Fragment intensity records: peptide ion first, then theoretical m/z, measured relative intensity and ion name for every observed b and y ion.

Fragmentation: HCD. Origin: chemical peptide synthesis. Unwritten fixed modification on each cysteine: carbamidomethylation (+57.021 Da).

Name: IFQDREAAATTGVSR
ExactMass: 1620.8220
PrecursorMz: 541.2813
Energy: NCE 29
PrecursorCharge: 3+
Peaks
1. 175.119:40 y1
2. 260.148:30 y5(2+)
3. 261.160:120 b2
4. 262.151:30 y2
5. 310.672:30 y6(2+)
6. 361.219:50 y3
7. 389.218:10 b3
8. 395.198:20 b6(2+)
9. 417.227:20 y9(2+)
10. 418.241:370 y4
11. 430.717:60 b7(2+)
12. 466.235:40 b8(2+)
13. 501.754:20 b9(2+)
14. 519.289:370 y5
15. 552.278:20 b10(2+)
16. 559.799:50 y11(2+)
17. 602.801:20 b11(2+)
18. 617.313:150 y12(2+)
19. 620.336:310 y6
20. 660.346:20 b5
21. 681.342:999 y13(2+)
22. 691.373:170 y7
23. 754.876:699 y14(2+)
24. 762.410:70 y8
25. 789.389:30 b6
26. 833.448:10 y9
27. 860.426:60 b7
28. 931.463:130 b8
29. 1002.500:120 b9
30. 1103.548:20 b10

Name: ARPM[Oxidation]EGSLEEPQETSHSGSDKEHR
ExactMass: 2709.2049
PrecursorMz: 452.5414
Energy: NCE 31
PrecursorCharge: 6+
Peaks
1. 175.119:999 y1
2. 228.146:450 b2
3. 285.161:230 y4(2+)
4. 312.178:889 y2
5. 325.198:100 b3
6. 329.652:120 b6(2+)
7. 351.500:180 y9(3+)
8. 373.169:410 b7(2+)
9. 380.511:190 y10(3+)
10. 386.191:130 y6(2+)
11. 414.702:220 y7(2+)
12. 441.220:529 y3
13. 457.208:120 y12(3+)
14. 458.218:779 y8(2+)
15. 472.234:300 b4
16. 494.232:979 b9(2+)
17. 526.747:250 y9(2+)
18. 532.245:549 y14(3+)
19. 569.315:360 y4
20. 570.263:160 y10(2+)
21. 601.276:300 b5
22. 620.787:470 y11(2+)
23. 658.298:200 b6
24. 676.297:240 b19(3+)
25. 684.342:130 y5
26. 685.308:460 y12(2+)
27. 745.330:919 b7
28. 771.374:110 y6
29. 828.396:430 y7
30. 858.414:470 b8
31. 915.428:619 y8
32. 987.456:170 b9

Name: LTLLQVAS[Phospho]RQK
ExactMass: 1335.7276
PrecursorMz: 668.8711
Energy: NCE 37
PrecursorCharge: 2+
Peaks
1. 147.113:360 y1
2. 215.139:999 b2
3. 328.223:300 b3
4. 431.272:100 y3